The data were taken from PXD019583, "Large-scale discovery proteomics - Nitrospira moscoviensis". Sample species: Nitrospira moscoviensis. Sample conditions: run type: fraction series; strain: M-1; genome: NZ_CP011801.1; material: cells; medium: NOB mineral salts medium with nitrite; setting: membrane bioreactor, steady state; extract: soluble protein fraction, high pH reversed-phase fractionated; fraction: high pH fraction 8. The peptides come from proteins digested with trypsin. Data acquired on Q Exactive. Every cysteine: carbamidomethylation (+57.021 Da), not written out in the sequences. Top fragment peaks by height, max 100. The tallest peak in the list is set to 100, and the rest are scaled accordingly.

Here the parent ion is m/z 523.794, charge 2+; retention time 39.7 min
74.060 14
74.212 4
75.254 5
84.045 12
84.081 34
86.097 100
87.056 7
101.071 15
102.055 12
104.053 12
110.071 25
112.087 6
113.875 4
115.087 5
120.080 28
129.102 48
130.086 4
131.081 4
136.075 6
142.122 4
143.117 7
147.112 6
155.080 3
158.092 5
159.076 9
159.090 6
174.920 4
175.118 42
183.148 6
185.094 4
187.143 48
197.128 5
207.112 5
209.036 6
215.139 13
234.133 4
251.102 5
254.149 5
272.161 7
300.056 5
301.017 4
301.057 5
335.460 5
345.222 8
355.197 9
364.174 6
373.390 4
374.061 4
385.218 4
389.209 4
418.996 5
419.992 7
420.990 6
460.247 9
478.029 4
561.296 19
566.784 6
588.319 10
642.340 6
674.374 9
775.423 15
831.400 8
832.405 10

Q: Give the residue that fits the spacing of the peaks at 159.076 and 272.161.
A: The two peaks differ by 113.085; this matches leucine or isoleucine (L/I), residue mass 113.084.

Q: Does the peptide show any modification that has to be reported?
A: None.

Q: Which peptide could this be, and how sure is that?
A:
- TGLTITAVDR, probability 99%

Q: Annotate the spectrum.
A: 175.12 = y1 +R, 389.21 = y3 +VD, 460.25 = y4 +A, 561.30 = y5 +T, 674.37 = y6 +I, 775.42 = y7 +T, 159.08 = b2 +TG, 272.16 = b3 +L, 158.09 = y1-NH3, 254.15 = b3-H2O, 355.20 = b4-H2O, 74.06 = a1, 131.08 = a2, 86.10 = imm L/I, 112.09 = imm R-NH3

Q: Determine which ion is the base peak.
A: Peak m/z 86.097 -> imm L/I: the immonium ion of leucine or isoleucine.